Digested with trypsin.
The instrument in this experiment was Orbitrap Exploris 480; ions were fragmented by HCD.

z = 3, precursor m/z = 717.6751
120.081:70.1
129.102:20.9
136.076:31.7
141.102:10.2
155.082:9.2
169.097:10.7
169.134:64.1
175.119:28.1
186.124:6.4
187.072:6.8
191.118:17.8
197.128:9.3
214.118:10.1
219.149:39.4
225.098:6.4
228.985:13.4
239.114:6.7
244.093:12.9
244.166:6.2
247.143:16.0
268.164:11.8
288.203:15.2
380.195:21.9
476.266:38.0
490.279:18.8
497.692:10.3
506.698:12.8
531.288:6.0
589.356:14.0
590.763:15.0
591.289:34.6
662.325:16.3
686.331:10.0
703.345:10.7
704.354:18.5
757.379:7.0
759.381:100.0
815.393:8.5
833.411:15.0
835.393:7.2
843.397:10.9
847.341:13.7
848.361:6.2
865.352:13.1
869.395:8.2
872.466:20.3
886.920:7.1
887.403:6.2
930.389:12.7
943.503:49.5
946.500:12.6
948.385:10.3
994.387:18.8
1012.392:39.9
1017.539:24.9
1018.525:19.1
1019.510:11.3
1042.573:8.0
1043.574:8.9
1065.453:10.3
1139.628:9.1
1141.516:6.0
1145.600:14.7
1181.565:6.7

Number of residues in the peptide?
A total of 19 residues.

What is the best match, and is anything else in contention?
#1 EGYKEEEM(ox)PVALPADGMIR - 99%

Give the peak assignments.
y1 = 175.119, y2 = 288.203, y4 = 476.266, y5 = 591.289, y6 = 662.325, y7 = 759.381, y7^2 = 380.195, y8 = 872.466, y9 = 943.503, y10 = 1042.573, y11 = 1139.628, b2 = 187.072, b7 = 865.352, b8 = 1012.392, b8^2 = 506.698, b7-H2O = 847.341, b8-H2O = 994.387, b8-H2O^2 = 497.692, int PA-CO = 141.102, int PA = 169.097, int PV-CO = 169.134, int PV = 197.128, int ADG = 244.093, int PVA = 268.164, Y immonium = 136.076, y10 M+1 = 1043.574

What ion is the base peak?
The ion at m/z 759.381 is y7, corresponding to the last 7 residues (PADGMIR), charge 1+.